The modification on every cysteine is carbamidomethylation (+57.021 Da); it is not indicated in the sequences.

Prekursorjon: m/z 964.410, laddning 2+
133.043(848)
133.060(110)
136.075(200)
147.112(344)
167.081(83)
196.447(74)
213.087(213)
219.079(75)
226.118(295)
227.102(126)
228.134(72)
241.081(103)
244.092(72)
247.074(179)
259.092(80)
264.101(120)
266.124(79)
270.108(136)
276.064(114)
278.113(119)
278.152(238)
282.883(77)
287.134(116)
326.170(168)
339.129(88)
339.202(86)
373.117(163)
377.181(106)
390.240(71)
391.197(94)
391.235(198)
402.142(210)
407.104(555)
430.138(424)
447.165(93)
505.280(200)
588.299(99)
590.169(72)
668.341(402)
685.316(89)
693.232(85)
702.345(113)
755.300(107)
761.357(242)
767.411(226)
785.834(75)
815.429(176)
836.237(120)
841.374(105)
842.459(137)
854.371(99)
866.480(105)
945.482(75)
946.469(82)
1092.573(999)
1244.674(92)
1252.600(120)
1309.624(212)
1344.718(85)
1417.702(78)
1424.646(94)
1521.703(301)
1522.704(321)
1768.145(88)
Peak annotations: {"y1": 147.112, "y2": 278.152, "y3": 391.235, "y4": 505.280, "y5": 668.341, "y6": 767.411, "y7": 866.480, "y9": 1092.573, "y10": 1252.600, "y11": 1309.624, "y12": 1424.646, "y13": 1521.703, "y13^2": 761.357, "y14^2": 841.374, "b2": 247.074, "b3": 407.104, "b7": 836.237, "a2": 219.079, "int. PD": 213.087, "int. PE": 227.102, "int. NI": 228.134, "int. PDG": 270.108, "int. DC": 276.064, "int. YN": 278.113, "int. PEV": 326.170, "int. DCP": 373.117, "int. VYN": 377.181, "int. YNI": 391.197, "int. CPDG": 430.138, "int. PEVVY": 588.299, "int. PEVVYN": 702.345, "immonium C(cam)": 133.043, "immonium Y": 136.075, "y13 iso1": 1522.704}
Candidates:
#1 MDCPDGCPEVVYNIMK (prob. 99%)
PTMs: only the fixed ones; Calculated mass: 1926.7984 Da; Explained intensity: 72%; Bond coverage: 13 of 15; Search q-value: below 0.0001; Taxon: Sparus aurata

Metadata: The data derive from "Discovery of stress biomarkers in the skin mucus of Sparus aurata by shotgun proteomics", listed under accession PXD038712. This sample is of Sparus aurata origin. Experimental condition: material: skin mucus; treatment: hypoxia. Proteolytic enzyme: trypsin. Note that the instrument was Q Exactive.